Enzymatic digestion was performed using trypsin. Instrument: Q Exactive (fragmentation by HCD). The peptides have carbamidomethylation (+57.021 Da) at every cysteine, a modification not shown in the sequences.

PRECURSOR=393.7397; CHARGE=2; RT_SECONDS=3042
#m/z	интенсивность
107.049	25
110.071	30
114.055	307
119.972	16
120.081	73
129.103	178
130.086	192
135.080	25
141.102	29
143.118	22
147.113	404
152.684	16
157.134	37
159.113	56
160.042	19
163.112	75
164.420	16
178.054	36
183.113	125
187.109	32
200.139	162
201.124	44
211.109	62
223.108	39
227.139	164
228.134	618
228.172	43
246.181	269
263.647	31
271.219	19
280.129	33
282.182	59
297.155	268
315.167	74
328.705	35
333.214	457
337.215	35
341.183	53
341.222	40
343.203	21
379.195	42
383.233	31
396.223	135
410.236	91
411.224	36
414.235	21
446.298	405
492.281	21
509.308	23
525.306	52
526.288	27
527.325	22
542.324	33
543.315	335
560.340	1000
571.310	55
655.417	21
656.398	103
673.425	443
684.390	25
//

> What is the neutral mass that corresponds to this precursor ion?
In daltons, 785.465, from (m/z − 1.00728) × 2.

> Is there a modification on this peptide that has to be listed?
Yes, it carries acetylation on the N-terminus.

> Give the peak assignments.
114.06 [b1], 129.10 [y1-18], 130.09 [y1-17], 147.11 [y1], 159.11 [int. SV-28], 183.11 [int. LS-18], 187.11 [int. SV], 200.14 [int. LN-28], 201.12 [int. LS], 227.14 [b2], 228.13 [int. LN], 228.17 [y2-18], 246.18 [y2], 297.16 [int. NLS-18], 315.17 [int. NLS], 328.71 [y6-17(2+)], 333.21 [y3], 337.22 [y6(2+)], 341.18 [b3], 414.24 [int. NLSV], 446.30 [y4], 542.32 [y5-18], 543.32 [y5-17], 560.34 [y5], 655.42 [y6-18], 656.40 [y6-17], 673.43 [y6]

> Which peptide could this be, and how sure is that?
(ac)-ALNLSVK
Probability correct: 0.90
Close rivals: (ac)-ALNISVK 0.10
Leucine and isoleucine cannot be told apart here.

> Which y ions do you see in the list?
y1, y2, y3, y4, y5 and y6.

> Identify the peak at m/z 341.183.
That peak, m/z 341.183, is b3: the first 3 residues (ALN), charge 1+.

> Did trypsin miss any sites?
No, none.